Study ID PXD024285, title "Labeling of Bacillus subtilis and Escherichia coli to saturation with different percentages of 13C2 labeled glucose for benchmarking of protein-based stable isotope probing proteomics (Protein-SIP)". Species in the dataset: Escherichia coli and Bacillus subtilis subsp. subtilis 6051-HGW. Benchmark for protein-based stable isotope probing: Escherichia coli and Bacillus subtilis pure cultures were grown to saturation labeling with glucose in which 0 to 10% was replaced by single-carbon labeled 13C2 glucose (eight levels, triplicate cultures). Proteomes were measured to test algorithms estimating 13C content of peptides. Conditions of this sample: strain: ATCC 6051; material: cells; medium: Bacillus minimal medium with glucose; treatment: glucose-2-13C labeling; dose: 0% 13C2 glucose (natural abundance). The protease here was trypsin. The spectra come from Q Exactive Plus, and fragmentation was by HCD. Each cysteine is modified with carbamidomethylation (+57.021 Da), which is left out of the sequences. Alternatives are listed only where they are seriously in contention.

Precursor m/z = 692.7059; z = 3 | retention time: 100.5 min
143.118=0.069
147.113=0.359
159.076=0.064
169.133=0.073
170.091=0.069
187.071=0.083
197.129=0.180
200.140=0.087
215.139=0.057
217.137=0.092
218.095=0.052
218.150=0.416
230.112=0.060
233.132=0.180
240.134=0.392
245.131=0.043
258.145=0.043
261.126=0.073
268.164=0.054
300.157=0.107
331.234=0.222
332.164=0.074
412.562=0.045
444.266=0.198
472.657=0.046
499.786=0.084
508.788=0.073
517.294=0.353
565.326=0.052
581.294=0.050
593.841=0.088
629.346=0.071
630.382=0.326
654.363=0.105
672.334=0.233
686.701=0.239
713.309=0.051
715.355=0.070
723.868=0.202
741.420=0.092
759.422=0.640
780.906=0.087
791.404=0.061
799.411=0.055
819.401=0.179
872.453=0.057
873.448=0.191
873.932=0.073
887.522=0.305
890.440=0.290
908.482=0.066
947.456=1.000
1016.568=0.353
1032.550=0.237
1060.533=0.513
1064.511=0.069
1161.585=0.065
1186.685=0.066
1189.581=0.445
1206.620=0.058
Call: DADRLTFAGIEKEIGELAK
Estimated confidence: 99%
Intensity explained: 85% | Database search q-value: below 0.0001 | Protein match: Dihydrolipoyllysine-residue succinyltransferase component of 2-oxoglutarate dehydrogenase complex (odhB, P16263) | Residues: 297-315 | Taxon: Bacillus subtilis | Measured neutral mass: 2075.096 Da
Peaks accounted for: 147.113 [y1]; 159.076 [a2]; 187.071 [b2]; 197.129 [internal-LT-18]; 200.140 [y2-18]; 215.139 [internal-LT]; 218.150 [y2]; 240.134 [internal-EK-18]; 258.145 [internal-EK]; 300.157 [internal-GIE]; 331.234 [y3]; 444.266 [y8(2+)]; 499.786 [y9-18(2+)]; 508.788 [y9(2+)]; 517.294 [y5]; 565.326 [y10(2+)]; 593.841 [y11(2+)]; 629.346 [y12(2+)]; 630.382 [y6]; 654.363 [y18(3+)]; 672.334 [b6]; 686.701 [precursor-18(3+)]; 715.355 [b13-17(2+)]; 723.868 [b13(2+)]; 741.420 [y7-18]; 759.422 [y7]; 791.404 [a7]; 819.401 [b7]; 873.448 [b16(2+)]; 887.522 [y8]; 890.440 [b8]; 947.456 [b9]; 1016.568 [y9]; 1032.550 [a10]; 1060.533 [b10]; 1161.585 [a11]; 1186.685 [y11]; 1189.581 [b11]